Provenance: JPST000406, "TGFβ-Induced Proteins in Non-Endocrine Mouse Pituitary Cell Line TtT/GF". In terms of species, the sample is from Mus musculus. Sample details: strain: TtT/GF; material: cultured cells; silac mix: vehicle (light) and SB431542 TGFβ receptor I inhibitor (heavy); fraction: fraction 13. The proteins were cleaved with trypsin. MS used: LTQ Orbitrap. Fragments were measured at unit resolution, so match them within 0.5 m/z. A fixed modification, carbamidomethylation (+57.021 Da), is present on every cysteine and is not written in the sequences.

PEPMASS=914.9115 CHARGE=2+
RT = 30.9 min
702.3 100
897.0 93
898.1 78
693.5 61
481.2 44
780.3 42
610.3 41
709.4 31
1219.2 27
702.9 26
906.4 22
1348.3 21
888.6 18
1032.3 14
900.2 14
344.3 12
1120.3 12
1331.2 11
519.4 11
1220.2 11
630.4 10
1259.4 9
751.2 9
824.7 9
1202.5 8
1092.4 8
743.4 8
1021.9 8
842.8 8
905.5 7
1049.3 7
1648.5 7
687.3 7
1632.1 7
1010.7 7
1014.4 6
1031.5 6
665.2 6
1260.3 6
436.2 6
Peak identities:
m/z 702.3: y13(2+)
m/z 693.5: y13-18(2+)
m/z 481.2: y3
m/z 780.3: y6
m/z 610.3: y4
m/z 709.4: y5
m/z 1219.2: b12
m/z 1348.3: b13
m/z 1032.3: b10-17
m/z 344.3: y2
m/z 1120.3: b11
m/z 1331.2: b13-17
m/z 1220.2: b12 isotope
m/z 630.4: y11(2+)
m/z 1259.4: y11
m/z 1202.5: y10
m/z 1092.4: a11
m/z 743.4: b14(2+)
m/z 1049.3: b10
m/z 1648.5: b15
m/z 1014.4: y8-17
m/z 1260.3: y11 isotope
Suggested sequence: YFDGSGGNNHAVEHYR[+6.0201]
Confidence: confident
Modifications: a heavy SILAC label on R16 | Molecular formula: C73[13C]6H107N25O26 | Intensity explained: 59% | Cleavages seen: 9 of 15 | Species: Mus musculus | Precursor neutral mass: 1827.808 Da | Order taken from the database: Y1-D3, G4-S5, G7-H10